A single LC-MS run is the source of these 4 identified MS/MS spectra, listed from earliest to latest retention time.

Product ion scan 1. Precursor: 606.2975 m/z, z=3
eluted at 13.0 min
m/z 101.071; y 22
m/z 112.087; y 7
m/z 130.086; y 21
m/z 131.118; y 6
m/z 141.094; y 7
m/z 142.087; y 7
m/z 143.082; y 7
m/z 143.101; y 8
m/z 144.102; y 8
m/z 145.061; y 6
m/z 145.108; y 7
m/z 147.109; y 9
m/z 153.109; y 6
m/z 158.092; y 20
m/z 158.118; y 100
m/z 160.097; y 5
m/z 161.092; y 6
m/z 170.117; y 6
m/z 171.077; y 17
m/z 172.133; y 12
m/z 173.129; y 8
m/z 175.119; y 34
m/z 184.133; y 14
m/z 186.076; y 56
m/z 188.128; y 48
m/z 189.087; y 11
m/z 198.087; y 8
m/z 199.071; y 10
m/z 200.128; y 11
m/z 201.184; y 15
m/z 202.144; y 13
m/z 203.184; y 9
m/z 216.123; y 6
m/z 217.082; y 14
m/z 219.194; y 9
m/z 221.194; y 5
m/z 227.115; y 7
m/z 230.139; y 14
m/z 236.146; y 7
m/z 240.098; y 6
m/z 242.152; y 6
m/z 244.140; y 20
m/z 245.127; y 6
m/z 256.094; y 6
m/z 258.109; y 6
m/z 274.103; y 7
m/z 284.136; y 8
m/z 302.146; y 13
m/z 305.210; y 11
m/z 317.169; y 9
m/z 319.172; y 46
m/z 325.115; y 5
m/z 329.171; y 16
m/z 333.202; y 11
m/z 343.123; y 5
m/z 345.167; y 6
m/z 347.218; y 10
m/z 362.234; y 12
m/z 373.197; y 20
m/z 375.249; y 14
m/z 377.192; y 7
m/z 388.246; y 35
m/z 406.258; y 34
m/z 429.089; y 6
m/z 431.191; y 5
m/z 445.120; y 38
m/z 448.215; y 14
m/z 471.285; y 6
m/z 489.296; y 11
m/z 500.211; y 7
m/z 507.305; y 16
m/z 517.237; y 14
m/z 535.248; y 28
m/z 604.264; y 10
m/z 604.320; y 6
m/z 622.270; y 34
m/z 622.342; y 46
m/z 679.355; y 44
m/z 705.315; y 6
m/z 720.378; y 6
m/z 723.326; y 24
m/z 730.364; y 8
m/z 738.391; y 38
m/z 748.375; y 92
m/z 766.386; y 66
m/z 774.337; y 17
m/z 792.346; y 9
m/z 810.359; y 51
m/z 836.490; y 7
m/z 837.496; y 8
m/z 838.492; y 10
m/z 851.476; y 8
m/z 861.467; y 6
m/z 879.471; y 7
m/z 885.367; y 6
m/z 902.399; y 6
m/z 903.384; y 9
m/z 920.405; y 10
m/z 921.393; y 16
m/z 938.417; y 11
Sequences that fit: {"[+304.2054]-TTDGSLQSTSSEGSR": 0.99}
Mods: an iTRAQ 8-plex tag on the N-terminus; Theoretical neutral mass: 1815.8753 Da; Bonds covered: 13 of 14; Precursor neutral mass: 1815.871 Da
Interpreted peaks: 101.071 (imm Q) | 112.087 (imm R-NH3) | 145.061 (GS internal) | 158.092 (y1-NH3) | 161.092 (ST-CO internal) | 171.077 (ST-H2O internal) | 175.119 (y1) | 189.087 (ST internal) | 199.071 (TD-H2O internal) | 217.082 (TD internal) | 242.152 (LQ internal) | 244.140 (y2-H2O) | 245.127 (y2-NH3) | 256.094 (TDG-H2O internal) | 274.103 (TDG internal) | 302.146 (y3-NH3) | 305.210 (intact tag) | 319.172 (y3) | 406.258 (b1) | 431.191 (y4-NH3) | 448.215 (y4) | 489.296 (b2-H2O) | 507.305 (b2) | 517.237 (y5-H2O) | 535.248 (y5) | 604.264 (y6-H2O) | 604.320 (b3-H2O) | 622.270 (y6) | 622.342 (b3) | 679.355 (b4) | 705.315 (y7-H2O) | 723.326 (y7) | 738.391 (a5) | 748.375 (b5-H2O) | 766.386 (b5) | 792.346 (y8-H2O) | 810.359 (y8) | 851.476 (a6) | 861.467 (b6-H2O) | 879.471 (b6) | 920.405 (y9-H2O) | 921.393 (y9-NH3) | 938.417 (y9)

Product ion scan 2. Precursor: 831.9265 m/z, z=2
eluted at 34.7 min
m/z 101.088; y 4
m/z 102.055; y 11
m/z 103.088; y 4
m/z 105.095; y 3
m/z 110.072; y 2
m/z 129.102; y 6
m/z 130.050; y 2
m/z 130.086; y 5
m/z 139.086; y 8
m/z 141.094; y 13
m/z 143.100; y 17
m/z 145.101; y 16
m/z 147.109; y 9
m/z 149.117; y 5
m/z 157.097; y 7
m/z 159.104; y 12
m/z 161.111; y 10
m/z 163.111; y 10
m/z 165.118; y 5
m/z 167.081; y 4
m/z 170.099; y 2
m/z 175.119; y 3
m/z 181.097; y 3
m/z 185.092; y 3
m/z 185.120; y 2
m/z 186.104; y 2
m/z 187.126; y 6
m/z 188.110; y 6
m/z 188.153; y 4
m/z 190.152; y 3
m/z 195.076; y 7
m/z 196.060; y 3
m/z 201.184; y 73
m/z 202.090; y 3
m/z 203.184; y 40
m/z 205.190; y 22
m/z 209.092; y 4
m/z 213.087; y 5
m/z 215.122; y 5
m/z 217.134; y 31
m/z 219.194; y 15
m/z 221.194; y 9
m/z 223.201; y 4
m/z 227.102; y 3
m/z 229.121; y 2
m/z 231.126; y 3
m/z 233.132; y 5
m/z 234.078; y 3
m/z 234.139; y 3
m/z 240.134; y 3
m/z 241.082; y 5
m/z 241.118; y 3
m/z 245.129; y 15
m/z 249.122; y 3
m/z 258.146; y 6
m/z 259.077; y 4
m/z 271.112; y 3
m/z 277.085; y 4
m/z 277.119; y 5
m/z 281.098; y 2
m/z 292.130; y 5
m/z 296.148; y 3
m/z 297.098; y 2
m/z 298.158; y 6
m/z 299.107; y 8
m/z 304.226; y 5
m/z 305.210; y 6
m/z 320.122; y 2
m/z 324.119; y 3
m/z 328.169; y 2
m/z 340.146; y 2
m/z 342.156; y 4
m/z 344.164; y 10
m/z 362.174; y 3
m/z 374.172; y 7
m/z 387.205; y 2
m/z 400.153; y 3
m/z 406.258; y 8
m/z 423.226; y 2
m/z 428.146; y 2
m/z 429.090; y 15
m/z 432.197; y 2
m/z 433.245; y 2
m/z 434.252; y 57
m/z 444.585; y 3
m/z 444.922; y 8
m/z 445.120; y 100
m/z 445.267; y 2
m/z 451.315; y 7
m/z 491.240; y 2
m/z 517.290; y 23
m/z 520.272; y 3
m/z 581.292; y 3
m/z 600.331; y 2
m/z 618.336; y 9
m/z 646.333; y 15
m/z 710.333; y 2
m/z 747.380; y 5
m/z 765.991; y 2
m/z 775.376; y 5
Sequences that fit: {"[+304.2054]-EM[+15.9949]EEPFEK[+304.2054]": 0.90}
Mods: an iTRAQ 8-plex tag on the N-terminus, oxidation on M2 and an iTRAQ 8-plex tag on K8; Theoretical neutral mass: 1661.8432 Da; Bonds covered: 4 of 7; Precursor neutral mass: 1661.838 Da
Interpreted peaks: 102.055 (imm E) | 305.210 (intact tag) | 406.258 (a1) | 434.252 (b1) | 451.315 (y1) | 517.290 (b2-CH4SO) | 581.292 (b2) | 646.333 (b3-CH4SO) | 710.333 (b3) | 775.376 (b4-CH4SO)

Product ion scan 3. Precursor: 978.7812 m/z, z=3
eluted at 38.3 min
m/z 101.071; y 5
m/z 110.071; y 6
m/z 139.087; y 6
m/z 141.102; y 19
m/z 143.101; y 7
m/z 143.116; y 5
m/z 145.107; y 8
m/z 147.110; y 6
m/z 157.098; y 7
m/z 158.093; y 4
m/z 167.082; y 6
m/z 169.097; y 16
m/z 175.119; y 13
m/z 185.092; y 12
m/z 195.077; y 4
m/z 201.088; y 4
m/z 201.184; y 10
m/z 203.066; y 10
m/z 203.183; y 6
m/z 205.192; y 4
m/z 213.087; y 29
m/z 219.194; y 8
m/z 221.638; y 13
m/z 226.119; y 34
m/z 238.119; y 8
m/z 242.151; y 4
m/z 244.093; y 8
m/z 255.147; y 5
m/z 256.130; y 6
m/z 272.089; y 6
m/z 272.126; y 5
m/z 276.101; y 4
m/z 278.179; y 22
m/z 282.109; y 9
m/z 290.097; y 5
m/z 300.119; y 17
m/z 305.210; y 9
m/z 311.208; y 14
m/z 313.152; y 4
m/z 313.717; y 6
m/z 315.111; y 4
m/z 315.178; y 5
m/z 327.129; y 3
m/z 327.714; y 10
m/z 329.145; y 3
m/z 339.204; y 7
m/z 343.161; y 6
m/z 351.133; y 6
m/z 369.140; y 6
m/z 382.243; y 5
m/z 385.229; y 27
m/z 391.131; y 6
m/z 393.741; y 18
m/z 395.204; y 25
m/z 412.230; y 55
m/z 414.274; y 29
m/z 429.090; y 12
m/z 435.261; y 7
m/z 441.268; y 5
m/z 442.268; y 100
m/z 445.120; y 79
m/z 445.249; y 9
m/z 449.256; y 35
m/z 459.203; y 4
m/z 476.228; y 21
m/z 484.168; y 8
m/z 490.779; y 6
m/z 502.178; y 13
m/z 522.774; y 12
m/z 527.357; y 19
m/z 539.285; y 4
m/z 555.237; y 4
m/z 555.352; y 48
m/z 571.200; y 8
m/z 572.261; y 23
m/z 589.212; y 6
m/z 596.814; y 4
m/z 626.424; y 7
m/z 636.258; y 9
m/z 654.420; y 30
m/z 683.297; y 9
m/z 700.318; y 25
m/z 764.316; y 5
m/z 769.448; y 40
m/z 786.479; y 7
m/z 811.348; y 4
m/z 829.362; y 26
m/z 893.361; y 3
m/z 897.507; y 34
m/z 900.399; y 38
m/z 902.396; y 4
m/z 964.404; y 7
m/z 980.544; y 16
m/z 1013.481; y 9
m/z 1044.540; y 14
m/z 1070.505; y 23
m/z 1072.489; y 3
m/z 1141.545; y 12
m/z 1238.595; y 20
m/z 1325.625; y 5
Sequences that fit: {"[+304.2054]-HLVDQM[+15.9949]PDSSDSPAGLAEQC[+57.0215]PGM[+15.9949]R": 0.98}
Mods: an iTRAQ 8-plex tag on the N-terminus, oxidation on M6, carbamidomethylation on C20 and oxidation on M23; Theoretical neutral mass: 2933.3260 Da; Bonds covered: 12 of 23; Precursor neutral mass: 2933.322 Da
Interpreted peaks: 101.071 (imm Q) | 110.071 (imm H) | 141.102 (PA-CO internal) | 157.098 (SP-CO internal) | 158.093 (y1-NH3) | 167.082 (SP-H2O internal) | 169.097 (PA internal) | 175.119 (y1) | 185.092 (SP internal) | 201.088 (AE internal) | 203.066 (DS internal) | 213.087 (PD internal) | 221.638 (b1++) | 226.119 (PAG internal) | 238.119 (SPA-H2O internal) | 242.151 (AGL internal) | 244.093 (DQ internal) | 256.130 (SPA internal) | 272.089 (DSS-H2O internal) | 276.101 (QM[+15.9949] internal) | 278.179 (b2++) | 282.109 (PDS-H2O internal) | 290.097 (DSS internal) | 300.119 (PDS internal) | 305.210 (intact tag) | 313.152 (SPAG internal) | 315.111 (C[+57.0215]PG internal) | 315.178 (y3-CH4SO) | 327.714 (b3++) | 329.145 (AEQ internal) | 339.204 (PAGL internal) | 343.161 (VDQ internal) | 385.229 (b4++) | 391.131 (DQM[+15.9949] internal) | 412.230 (y4-CH4SO) | 414.274 (a1) | 442.268 (b1) | 449.256 (b5++) | 459.203 (y4-NH3) | 476.228 (y4) | 502.178 (PDSSD internal) | 522.774 (b6++) | 527.357 (a2) | 539.285 (PAGLAE internal) | 555.352 (b2) | 572.261 (y5-CH4SO) | 589.212 (PDSSDS internal) | 626.424 (a3) | 636.258 (y5) | 654.420 (b3) | 700.318 (y6-CH4SO) | 764.316 (y6) | 769.448 (b4) | 829.362 (y7-CH4SO) | 893.361 (y7) | 897.507 (b5) | 900.399 (y8-CH4SO) | 964.404 (y8) | 980.544 (b6-CH4SO) | 1013.481 (y9-CH4SO) | 1044.540 (b6) | 1070.505 (y10-CH4SO) | 1141.545 (y11-CH4SO) | 1238.595 (b8-H2O) | 1325.625 (b9-H2O)

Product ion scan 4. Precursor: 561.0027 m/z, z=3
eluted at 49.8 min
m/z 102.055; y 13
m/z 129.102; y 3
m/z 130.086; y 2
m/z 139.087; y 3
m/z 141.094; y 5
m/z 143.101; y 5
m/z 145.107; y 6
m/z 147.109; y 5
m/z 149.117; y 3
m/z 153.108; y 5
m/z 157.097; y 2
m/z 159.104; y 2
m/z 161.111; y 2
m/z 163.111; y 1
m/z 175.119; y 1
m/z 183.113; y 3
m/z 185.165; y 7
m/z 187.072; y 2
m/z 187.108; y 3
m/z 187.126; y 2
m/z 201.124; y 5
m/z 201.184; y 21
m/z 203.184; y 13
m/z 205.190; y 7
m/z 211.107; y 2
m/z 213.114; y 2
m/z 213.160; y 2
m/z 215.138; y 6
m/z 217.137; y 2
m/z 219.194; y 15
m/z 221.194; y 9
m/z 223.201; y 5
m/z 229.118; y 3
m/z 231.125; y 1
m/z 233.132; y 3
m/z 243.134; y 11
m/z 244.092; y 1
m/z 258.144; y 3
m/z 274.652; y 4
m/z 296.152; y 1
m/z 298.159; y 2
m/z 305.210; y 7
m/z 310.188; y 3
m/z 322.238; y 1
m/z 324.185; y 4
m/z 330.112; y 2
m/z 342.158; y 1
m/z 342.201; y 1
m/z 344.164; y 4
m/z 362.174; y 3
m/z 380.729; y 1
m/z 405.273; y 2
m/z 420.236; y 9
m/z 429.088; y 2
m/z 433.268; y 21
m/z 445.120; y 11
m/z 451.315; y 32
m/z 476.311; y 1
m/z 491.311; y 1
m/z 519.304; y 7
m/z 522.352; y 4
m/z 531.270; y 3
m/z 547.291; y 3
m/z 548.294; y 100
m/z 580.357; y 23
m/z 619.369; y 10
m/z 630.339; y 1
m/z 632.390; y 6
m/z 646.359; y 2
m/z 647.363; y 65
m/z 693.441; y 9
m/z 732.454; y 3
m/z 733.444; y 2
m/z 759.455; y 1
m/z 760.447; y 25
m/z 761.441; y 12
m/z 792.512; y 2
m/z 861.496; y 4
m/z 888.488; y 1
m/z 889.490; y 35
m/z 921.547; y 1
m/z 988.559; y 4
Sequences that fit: {"[+304.2054]-QDVIEVIEK[+304.2054]": 0.99}
Mods: an iTRAQ 8-plex tag on the N-terminus and an iTRAQ 8-plex tag on K9; Theoretical neutral mass: 1679.9919 Da; Bonds covered: 8 of 8; Precursor neutral mass: 1679.986 Da
Interpreted peaks: 102.055 (imm E) | 185.165 (VI-CO internal) | 201.124 (EV-CO internal) | 211.107 (EV-H2O internal) | 213.160 (VI internal) | 215.138 (IE-CO internal) | 229.118 (EV internal) | 243.134 (IE internal) | 305.210 (intact tag) | 324.185 (VIE-H2O internal) | 342.201 (VIE internal) | 405.273 (a1) | 433.268 (b1) | 451.315 (y1) | 531.270 (b2-NH3) | 548.294 (b2) | 580.357 (y2) | 619.369 (a3) | 630.339 (b3-NH3) | 647.363 (b3) | 693.441 (y3) | 732.454 (a4) | 760.447 (b4) | 761.441 (b4 M+1) | 792.512 (y4) | 861.496 (a5) | 889.490 (b5) | 921.547 (y5) | 988.559 (b6)

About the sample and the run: Sampled organism(s): Rattus rattus. Proteins digested, iTRAQ 8-plex labelled, pooled, fractionated by liquid chromatography (fractions each run separately), analysed by LC-MS/MS on LTQ Orbitrap Velos. Sample details: material: INS-1E insulinoma cells; strain: INS-1E. Proteolysis was carried out with trypsin. Instrument: LTQ Orbitrap Velos, HCD.